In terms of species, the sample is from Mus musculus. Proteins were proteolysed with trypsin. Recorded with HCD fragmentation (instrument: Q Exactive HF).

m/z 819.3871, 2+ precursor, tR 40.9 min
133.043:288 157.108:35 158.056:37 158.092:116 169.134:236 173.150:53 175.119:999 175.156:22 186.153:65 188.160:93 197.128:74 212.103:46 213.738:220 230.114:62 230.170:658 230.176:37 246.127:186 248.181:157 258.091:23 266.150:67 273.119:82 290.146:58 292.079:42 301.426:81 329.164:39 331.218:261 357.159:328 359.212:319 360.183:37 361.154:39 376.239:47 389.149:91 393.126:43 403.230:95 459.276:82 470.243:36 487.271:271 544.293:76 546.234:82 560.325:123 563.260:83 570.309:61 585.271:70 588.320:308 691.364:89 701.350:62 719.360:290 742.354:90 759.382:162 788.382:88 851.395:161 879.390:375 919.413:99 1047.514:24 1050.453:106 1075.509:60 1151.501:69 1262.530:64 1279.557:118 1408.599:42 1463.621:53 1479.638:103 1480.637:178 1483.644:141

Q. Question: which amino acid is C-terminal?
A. That is arginine (R).

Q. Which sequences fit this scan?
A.
1) (tmt)-EQTMC(cam)PVC(cam)LDR - high, 99%

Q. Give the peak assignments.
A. 175.119 -> y1, 290.146 -> y2, 403.230 -> y3, 563.260 -> y4, 759.382 -> y6, 919.413 -> y7, 1050.453 -> y8, 1151.501 -> y9, 1279.557 -> y10, 359.212 -> b1, 487.271 -> b2, 588.320 -> b3, 719.360 -> b4, 879.390 -> b5, 1075.509 -> b7, 157.108 -> y1-H2O, 158.092 -> y1-NH3, 273.119 -> y2-NH3, 546.234 -> y4-NH3, 742.354 -> y6-NH3, 1262.530 -> y10-NH3, 470.243 -> b2-NH3, 570.309 -> b3-H2O, 701.350 -> b4-H2O, 331.218 -> a1, 459.276 -> a2, 560.325 -> a3, 691.364 -> a4, 851.395 -> a5, 1047.514 -> a7, 169.134 -> internal-PV-CO, 197.128 -> internal-PV, 212.103 -> internal-QT-H2O, 230.114 -> internal-QT, 258.091 -> internal-C(cam)P, 292.079 -> internal-MC(cam), 357.159 -> internal-C(cam)PV, 361.154 -> internal-QTM, 389.149 -> internal-C(cam)LD, 393.126 -> internal-TMC(cam), 585.271 -> internal-PVC(cam)LD, 133.043 -> immonium C(cam), 230.170 -> intact tag